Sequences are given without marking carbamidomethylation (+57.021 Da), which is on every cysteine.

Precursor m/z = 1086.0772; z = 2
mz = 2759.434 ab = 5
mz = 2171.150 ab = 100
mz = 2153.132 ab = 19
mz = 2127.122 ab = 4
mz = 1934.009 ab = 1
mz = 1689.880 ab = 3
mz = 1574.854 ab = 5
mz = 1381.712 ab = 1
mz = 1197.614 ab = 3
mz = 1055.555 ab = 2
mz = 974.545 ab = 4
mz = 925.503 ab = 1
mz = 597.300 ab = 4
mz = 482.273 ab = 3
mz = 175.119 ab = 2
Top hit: RPLDDLTITGDTTVAQLWR - uncertain
Neutral mass: 2170.140 Da
Fragment ions: y1 = 175.119 | b4 = 482.273 | b5 = 597.300 | y8 = 974.545 | b11 = 1197.614 | y14 = 1574.854 | y15 = 1689.880 | precursor = 2171.150

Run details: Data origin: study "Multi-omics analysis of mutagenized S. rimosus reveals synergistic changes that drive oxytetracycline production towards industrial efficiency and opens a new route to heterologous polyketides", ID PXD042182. This one is from Streptomyces rimosus subsp. rimosus. Sample details: material: cells. Proteins were proteolysed with trypsin. Run on Q Exactive HF. Note that fragments of known charge are reported as if singly charged.